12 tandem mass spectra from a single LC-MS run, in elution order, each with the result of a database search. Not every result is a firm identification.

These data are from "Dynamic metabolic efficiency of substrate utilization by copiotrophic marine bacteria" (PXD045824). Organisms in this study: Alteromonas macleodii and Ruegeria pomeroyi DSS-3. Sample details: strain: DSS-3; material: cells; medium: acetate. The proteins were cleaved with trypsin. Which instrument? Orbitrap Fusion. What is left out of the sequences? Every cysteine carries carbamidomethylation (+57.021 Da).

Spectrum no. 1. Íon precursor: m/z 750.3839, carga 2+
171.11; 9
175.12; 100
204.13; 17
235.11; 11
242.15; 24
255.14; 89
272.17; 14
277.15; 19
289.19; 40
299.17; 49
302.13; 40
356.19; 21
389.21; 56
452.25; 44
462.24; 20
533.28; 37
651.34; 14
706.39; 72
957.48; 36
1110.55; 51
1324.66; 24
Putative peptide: unassigned

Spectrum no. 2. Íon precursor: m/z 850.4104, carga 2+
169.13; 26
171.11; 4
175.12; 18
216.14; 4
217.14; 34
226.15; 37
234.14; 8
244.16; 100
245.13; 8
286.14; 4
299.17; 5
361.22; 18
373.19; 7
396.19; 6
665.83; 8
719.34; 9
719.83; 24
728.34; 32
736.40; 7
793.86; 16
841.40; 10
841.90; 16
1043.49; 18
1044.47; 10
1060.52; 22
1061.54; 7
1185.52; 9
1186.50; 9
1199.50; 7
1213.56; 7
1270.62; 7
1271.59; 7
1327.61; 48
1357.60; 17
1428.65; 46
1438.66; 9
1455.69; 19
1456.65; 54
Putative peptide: none found

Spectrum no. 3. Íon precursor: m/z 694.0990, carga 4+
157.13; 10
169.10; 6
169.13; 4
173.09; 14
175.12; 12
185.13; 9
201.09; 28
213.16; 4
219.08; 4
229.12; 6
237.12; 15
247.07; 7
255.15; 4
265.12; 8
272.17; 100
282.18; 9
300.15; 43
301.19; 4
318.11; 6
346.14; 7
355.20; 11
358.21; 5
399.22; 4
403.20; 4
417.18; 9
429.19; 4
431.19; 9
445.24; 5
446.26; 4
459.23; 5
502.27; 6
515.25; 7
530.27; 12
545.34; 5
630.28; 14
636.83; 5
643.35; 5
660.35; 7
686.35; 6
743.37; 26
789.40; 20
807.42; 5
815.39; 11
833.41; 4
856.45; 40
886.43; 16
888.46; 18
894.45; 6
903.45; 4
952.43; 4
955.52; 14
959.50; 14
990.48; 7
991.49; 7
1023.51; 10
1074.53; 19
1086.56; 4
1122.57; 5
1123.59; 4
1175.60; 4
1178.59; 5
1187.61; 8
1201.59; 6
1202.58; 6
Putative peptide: unassigned
Several fragments fit a peptide of similar m/z: LADMVILDQDPR (2+, m/z 693.35): 175.12 (y1), 185.13 (b2), 272.17 (y2), 300.15 (b3), 431.19 (b4), 515.25 (y4), 530.27 (b5), 630.28 (y5), 743.37 (y6), 856.45 (y7), 955.52 (y8), 1086.56 (y9), 1201.59 (y10)

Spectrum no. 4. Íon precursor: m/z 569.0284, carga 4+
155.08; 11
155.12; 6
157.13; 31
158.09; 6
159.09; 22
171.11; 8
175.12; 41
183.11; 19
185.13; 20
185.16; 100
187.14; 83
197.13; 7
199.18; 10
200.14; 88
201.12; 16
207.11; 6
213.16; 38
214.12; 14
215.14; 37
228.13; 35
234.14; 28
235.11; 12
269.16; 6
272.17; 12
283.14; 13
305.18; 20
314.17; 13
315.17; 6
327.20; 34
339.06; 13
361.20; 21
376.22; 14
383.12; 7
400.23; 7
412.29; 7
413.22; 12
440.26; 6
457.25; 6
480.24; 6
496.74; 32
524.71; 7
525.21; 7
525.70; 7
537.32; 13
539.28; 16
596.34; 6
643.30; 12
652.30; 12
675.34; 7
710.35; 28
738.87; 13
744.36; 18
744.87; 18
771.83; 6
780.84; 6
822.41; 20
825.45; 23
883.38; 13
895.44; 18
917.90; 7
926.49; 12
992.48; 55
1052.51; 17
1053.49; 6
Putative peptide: unknown

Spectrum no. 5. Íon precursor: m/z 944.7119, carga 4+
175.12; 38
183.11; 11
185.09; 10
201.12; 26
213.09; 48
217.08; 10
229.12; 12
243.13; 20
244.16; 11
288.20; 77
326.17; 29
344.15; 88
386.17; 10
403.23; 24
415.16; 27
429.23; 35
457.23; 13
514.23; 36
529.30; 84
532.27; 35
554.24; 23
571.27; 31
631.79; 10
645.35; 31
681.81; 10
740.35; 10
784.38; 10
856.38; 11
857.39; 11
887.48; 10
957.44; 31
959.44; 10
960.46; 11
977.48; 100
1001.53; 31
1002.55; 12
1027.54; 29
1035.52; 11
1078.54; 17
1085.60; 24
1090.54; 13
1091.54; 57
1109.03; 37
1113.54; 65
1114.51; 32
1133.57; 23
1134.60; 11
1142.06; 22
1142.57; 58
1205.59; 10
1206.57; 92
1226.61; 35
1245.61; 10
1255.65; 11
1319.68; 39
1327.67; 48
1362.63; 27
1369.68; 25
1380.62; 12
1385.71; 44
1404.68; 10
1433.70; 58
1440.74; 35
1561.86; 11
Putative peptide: none found

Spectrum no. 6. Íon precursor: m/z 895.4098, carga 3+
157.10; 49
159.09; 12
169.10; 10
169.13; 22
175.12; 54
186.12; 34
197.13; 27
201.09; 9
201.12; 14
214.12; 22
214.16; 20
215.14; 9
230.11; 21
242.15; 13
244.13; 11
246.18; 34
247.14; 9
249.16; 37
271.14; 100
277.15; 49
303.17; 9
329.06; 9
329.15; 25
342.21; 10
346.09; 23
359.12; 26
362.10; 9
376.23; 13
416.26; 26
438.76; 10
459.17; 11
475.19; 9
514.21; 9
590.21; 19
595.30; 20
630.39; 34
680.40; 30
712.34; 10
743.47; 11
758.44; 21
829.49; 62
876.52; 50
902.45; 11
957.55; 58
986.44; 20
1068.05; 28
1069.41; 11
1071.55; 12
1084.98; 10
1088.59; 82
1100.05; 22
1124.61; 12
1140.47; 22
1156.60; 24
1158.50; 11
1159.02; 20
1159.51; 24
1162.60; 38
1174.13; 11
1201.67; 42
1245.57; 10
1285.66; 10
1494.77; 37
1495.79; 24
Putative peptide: no peptide assigned

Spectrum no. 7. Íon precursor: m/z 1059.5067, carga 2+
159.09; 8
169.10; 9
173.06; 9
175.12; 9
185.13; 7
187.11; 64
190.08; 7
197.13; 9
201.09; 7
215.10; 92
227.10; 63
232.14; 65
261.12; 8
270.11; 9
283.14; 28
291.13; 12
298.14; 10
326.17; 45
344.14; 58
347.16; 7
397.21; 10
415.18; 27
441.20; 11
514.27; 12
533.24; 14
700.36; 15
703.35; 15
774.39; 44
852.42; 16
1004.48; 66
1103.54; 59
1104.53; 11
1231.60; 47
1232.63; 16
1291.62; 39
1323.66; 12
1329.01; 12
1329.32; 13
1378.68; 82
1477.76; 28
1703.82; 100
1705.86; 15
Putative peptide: unknown

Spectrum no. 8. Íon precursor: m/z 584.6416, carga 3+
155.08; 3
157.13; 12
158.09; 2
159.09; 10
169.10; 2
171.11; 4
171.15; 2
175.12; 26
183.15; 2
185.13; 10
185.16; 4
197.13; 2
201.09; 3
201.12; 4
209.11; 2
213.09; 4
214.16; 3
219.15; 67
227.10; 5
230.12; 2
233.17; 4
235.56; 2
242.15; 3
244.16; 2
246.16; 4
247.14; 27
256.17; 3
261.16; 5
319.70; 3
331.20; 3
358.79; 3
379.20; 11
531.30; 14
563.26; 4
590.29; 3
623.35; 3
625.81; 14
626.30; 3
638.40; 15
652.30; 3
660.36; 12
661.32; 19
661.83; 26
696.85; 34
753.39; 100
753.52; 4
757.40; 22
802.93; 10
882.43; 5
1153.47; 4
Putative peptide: no peptide assigned

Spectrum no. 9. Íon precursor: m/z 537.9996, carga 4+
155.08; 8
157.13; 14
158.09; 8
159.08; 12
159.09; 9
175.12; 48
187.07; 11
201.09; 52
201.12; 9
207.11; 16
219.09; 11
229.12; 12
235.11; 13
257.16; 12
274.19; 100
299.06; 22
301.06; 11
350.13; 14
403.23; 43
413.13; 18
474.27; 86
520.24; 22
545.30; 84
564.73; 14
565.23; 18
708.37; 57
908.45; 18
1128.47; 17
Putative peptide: unassigned

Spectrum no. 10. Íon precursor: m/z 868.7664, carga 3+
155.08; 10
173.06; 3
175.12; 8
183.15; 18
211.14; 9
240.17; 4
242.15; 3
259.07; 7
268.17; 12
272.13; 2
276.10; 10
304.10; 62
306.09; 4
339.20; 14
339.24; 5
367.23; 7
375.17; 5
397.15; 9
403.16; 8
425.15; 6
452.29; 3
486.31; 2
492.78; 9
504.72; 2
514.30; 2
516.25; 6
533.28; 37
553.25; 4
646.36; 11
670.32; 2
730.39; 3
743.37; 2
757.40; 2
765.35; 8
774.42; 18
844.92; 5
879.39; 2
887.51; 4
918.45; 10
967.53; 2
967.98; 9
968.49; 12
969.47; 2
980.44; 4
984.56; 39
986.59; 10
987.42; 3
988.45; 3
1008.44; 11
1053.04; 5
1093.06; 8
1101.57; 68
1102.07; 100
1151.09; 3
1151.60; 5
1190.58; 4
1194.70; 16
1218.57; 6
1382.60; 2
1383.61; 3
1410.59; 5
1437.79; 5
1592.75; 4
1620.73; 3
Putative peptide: unidentified

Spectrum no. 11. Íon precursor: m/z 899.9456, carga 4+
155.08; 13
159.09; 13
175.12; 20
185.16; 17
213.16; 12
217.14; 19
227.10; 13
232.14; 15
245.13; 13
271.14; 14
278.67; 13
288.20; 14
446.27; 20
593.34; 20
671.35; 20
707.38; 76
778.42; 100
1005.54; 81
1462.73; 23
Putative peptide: no peptide assigned

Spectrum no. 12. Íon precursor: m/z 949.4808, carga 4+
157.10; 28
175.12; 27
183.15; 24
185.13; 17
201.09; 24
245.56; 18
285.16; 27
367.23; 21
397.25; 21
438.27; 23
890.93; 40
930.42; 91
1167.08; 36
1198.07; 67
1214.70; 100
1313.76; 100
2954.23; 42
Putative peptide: no confident match